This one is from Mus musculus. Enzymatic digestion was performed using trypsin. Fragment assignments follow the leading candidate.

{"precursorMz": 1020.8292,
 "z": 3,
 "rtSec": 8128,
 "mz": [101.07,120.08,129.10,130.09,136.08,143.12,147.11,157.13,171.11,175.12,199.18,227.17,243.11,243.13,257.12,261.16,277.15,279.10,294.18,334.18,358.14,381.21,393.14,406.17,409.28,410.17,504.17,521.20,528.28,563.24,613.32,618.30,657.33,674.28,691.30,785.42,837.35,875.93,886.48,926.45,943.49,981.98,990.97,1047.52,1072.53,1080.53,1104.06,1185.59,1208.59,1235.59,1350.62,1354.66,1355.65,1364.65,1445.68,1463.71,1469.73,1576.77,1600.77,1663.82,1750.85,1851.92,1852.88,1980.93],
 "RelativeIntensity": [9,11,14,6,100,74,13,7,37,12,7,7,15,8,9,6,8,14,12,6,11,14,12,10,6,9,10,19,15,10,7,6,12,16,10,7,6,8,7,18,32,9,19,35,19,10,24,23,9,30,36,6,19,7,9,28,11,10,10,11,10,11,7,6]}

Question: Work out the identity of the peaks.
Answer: y1 147.11; y2 294.18; y3 381.21; y4 528.28; y5 657.33; y6 785.42; y7 886.48; y8 943.49; y9 1072.53; y10 1235.59; y10²⁺ 618.30; y11 1350.62; y12 1463.71; y13 1576.77; y14 1663.82; y15 1750.85; y15²⁺ 875.93; y16 1851.92; y16²⁺ 926.45; y17 1980.93; y17²⁺ 990.97; y18²⁺ 1047.52; y19²⁺ 1104.06; y20²⁺ 1185.59; y24²⁺ 1445.68; b2 171.11; b3 334.18; b5 563.24; b6 691.30; b9 1080.53; y1-H2O 129.10; y1-NH3 130.09; y2-NH3 277.15; y17-H2O²⁺ 981.98; y23-NH3²⁺ 1355.65; b6-NH3 674.28; b7-NH3 837.35; a2 143.12; internal LL-CO 199.18; internal LL 227.17; internal NQ 243.11; internal LE 243.13; internal YD 279.10; internal DNQ 358.14; internal YDN 393.14; internal NQY 406.17; internal YDNQ 521.20; imm Q 101.07; imm F 120.08; imm Y 136.08

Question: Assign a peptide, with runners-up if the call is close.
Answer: AVYDNQYLLETSSLLDYEGTKEFSFK, confident

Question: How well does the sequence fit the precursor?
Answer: Taking 1020.8290 as the calculated m/z, the error equals +0.2 ppm.

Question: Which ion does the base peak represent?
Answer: What appears at m/z 136.08 is imm Y, namely the immonium ion of tyrosine.

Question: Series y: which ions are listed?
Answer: y1, y2, y3, y4, y5, y6, y7, y8, y9, y10, y11, y12, y13, y14, y15, y16, y17, y18, y19, y20 and y24.

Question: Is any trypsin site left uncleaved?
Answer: 1, C-terminal to K21.